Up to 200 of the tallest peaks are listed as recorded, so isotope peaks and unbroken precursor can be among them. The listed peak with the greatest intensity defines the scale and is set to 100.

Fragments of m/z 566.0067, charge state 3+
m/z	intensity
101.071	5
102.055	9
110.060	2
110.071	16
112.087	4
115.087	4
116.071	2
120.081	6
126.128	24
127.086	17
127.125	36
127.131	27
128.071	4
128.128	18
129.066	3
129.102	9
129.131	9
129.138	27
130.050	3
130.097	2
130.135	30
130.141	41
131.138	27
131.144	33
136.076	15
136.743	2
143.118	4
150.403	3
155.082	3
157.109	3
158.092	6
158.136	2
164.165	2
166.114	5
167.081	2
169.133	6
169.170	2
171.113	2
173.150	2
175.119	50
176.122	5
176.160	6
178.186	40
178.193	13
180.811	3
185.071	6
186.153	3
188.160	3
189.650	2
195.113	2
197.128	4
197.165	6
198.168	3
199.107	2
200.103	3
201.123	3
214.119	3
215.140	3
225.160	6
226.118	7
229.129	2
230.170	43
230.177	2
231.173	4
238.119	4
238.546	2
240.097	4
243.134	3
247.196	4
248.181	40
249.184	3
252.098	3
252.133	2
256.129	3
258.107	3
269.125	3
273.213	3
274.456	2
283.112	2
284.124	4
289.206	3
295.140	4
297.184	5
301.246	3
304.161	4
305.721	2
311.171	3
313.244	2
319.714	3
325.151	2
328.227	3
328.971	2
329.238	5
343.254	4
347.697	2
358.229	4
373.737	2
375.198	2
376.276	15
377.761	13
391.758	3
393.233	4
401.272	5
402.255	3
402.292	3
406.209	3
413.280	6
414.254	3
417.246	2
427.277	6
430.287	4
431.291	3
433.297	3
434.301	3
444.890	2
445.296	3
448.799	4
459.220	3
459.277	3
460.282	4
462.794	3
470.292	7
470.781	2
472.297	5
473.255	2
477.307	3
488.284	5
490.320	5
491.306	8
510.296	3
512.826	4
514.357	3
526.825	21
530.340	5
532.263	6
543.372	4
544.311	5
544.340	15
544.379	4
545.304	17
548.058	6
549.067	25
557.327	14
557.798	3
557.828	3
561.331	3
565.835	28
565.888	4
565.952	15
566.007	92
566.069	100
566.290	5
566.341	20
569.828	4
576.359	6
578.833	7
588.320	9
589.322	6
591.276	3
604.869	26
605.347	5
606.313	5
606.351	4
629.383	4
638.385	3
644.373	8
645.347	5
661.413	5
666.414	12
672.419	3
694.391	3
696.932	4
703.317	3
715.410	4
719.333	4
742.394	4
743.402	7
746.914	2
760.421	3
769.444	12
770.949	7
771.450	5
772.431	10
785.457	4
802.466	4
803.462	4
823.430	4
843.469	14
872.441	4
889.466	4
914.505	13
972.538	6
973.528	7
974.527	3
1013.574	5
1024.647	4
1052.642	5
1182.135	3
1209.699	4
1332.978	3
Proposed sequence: [+229.1629]-TRPVVAAGAVGLAQ[+0.9840]R
Assignment confidence: high
Other candidates: n/a
Modified residues: a TMT 6/10/11-plex tag on the N-terminus and deamidation on Q14 | Formula: C71[13C]4H131N22[15N]O21 | Share of listed intensity explained: 44% | Bonds covered: 12 of 14 | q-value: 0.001 | Species: Homo sapiens | Neutral mass: 1694.998 Da
Annotation: y1+ at 175.12; y2+ at 304.16; y3+ at 375.20; y4+ at 488.28; y5+ at 545.30; y6+ at 644.37; y7+ at 715.41; y8+ at 772.43; y9+ at 843.47; y10+ at 914.51; y11+ at 1013.57; y13+ at 1209.70; y13++ at 605.35; b5++ at 391.76; b6++ at 427.28; b7++ at 462.79; b8++ at 491.31; b9+ at 1052.64; b9++ at 526.83; b10++ at 576.36; b11++ at 604.87; b12++ at 661.41; b13++ at 696.93; y1-H2O+ at 157.11; y1-NH3+ at 158.09; b2-NH3+ at 470.29; b4-NH3+ at 666.41; a9+ at 1024.65; precursor+++ at 566.01; AAG internal at 200.10; immonium R-NH3 at 112.09; intact tag at 230.17; reporter at 126.13; reporter at 127.13; reporter at 127.13; reporter at 128.13; reporter at 129.13; reporter at 129.14; reporter at 130.14; reporter at 130.14; reporter at 131.14; reporter at 131.14; y1+ iso1 at 176.12; intact tag iso1 at 231.17; precursor+++ iso1 at 566.34

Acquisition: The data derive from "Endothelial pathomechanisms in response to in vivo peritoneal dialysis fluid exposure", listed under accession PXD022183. The sample was prepared from Homo sapiens. Cleavage enzyme: trypsin. Measured on Q Exactive (HCD).